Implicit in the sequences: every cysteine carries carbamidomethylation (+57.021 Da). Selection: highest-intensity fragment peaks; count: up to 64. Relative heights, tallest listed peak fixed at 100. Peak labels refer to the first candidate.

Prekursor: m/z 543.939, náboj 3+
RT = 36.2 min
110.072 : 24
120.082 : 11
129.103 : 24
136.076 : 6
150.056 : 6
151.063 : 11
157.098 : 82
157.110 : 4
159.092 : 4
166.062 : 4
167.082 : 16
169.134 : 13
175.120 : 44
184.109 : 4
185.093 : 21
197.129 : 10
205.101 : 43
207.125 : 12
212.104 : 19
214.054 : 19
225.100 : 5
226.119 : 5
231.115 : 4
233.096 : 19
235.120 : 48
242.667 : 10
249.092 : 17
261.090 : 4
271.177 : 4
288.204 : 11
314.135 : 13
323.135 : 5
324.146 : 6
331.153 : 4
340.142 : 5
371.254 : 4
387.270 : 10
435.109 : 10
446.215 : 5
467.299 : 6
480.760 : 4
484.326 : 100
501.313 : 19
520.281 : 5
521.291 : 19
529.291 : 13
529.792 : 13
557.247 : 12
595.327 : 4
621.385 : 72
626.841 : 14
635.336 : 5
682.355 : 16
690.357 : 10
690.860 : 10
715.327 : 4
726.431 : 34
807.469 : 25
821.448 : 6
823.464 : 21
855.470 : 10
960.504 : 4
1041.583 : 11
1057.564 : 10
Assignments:
immonium H 110.072
y1-18 157.110
immonium W 159.092
y1 175.120
b2-64 185.093
y4(2+) 242.667
b2 249.092
y2-17 271.177
y2 288.204
b3-64 314.135
y3 387.270
int. PNPH 446.215
y4-17 467.299
y4 484.326
y8(2+) 521.291
y5 621.385
y10(2+) 626.841
y11-18(2+) 682.355
y6 807.469
y8 1041.583
Leading candidate: TM(+15.99)EPNPHWHPVLR
Probability: 0.99
Mods: oxidation on M2
Formula: C73H108N22O19S
Monoisotopic mass: 1628.7882 Da
Intensity explained: 42%
Protein match: Alpha-ketoglutarate-dependent dioxygenase alkB homolog 3 (ALKBH3, Q96Q83)
Neutral mass: 1628.795 Da
Order not shown by the fragments: T1-M2, P4-N5, P6-H7

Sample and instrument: organism=Homo sapiens. Ions fragmented via HCD.